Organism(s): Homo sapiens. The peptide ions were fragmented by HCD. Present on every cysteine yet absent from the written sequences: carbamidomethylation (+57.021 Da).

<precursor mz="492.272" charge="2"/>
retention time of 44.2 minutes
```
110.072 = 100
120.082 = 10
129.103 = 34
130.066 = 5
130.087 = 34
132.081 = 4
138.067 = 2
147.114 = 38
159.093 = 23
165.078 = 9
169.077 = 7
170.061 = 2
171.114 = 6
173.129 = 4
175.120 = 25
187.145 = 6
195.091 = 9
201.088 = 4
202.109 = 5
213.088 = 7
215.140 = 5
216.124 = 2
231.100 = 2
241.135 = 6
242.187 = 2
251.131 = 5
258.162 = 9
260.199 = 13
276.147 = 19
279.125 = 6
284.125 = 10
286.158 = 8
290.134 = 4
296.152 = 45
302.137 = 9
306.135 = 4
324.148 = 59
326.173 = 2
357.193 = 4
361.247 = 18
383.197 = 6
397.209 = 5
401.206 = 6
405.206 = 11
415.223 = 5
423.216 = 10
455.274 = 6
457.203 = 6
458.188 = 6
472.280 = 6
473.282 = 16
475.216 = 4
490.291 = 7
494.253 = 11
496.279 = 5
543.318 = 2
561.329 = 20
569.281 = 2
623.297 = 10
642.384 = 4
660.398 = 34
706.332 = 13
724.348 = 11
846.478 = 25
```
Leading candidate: HWVAETLK
Match confidence: 0.99
Mods: none | Formula: C46H70N12O12 | Matched intensity: 77% | From protein: Glutathione hydrolase 7 (GGT7, Q9UJ14) | Protein positions: 406-413 | Organism: Homo sapiens
Fragment matches:
110.072	imm H
324.148	b2
296.152	a2
147.114	y1
660.398	y6
130.087	y1-17
129.103	y1-18
846.478	y7
159.093	imm W
561.329	y5
361.247	y3
260.199	y2
706.332	b6-18
494.253	b4
405.206	b3-18
724.348	b6
623.297	b5
423.216	b3
284.125	internal-AET-18
302.137	internal-AET
258.162	internal-WV-28
286.158	internal-WV
213.088	internal-ET-18
490.291	y4
187.145	internal-TL-28
171.114	internal-VA
401.206	internal-VAET
472.280	y4-18
215.140	internal-TL
415.223	internal-AETL
357.193	internal-WVA
201.088	internal-AE
642.384	y6-18
306.135	b2-18
231.100	internal-ET
543.318	y5-18
242.187	y2-18